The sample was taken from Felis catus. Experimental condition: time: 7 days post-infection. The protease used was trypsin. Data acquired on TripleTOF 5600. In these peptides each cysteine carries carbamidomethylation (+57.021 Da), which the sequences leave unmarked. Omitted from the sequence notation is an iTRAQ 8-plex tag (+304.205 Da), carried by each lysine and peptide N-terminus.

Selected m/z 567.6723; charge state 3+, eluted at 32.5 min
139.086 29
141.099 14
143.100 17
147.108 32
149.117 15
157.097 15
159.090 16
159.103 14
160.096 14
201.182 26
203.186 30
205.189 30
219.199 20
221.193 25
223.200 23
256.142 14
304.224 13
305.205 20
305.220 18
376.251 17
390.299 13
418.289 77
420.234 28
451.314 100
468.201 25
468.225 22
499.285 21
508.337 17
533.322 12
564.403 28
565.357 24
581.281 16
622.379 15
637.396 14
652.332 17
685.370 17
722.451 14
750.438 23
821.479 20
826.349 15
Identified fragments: y1 +K = 451.31, y2 +L = 564.40, b1 +I = 418.29, b2 +F = 565.36, b3 +G = 622.38, b4 +Q = 750.44, b5 +A = 821.48, a1 = 390.30
First choice: IFGQANTTLK - firm, 99%
Modified residues: only the fixed ones; Molecular formula: C63[13C]14H129N19[15N]2O21; Share of listed intensity explained: 33%; Backbone bonds with an ion: 7 of 9; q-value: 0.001